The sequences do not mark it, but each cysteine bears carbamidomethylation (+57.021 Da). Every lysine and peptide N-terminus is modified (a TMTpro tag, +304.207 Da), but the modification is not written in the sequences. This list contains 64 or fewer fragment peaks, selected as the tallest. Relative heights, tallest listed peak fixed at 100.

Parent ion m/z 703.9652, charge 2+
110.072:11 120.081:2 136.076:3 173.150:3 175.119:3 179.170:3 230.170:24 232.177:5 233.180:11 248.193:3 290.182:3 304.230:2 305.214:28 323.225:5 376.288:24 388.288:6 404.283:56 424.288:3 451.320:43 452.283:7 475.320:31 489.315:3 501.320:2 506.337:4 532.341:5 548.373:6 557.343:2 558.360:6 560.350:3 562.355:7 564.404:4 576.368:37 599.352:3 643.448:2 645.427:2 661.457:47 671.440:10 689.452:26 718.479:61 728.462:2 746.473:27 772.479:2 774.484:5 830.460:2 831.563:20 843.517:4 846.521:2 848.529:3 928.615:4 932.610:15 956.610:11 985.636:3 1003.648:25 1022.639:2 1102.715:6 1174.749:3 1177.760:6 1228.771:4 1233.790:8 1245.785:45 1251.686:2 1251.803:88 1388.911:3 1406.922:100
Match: VATLGPLK [almost certain, 99%]
PTMs: only the fixed ones
Calculated mass: 1405.9154 Da
Precursor mass error: +0.3 ppm
Intensity explained: 66%
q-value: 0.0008
Residues whose order the peaks leave open: none
Fragment matches: 451.320 y1 +K, 564.404 y2 +L, 661.457 y3 +P, 718.479 y4 +G, 831.563 y5 +L, 932.610 y6 +T, 1003.648 y7 +A, 404.283 b1 +V, 475.320 b2 +A, 576.368 b3 +T, 689.452 b4 +L, 746.473 b5 +G, 956.610 b7 +PL, 643.448 y3-H2O, 985.636 y7-H2O, 558.360 b3-H2O, 671.440 b4-H2O, 728.462 b5-H2O, 376.288 a1, 548.373 a3, 928.615 a7, 1406.922 parent, 305.214 tag ion

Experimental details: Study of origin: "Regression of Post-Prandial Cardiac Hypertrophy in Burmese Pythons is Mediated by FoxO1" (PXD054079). The biological material was derived from Python bivittatus. The sample: material: heart ventricle tissue; mixed: pooled feeding timepoints (TMT multiplex). Cleavage enzyme: trypsin. Measured on Q Exactive HF-X. Multiply charged fragments may be listed at their singly charged m/z, since the data were charge-deconvoluted.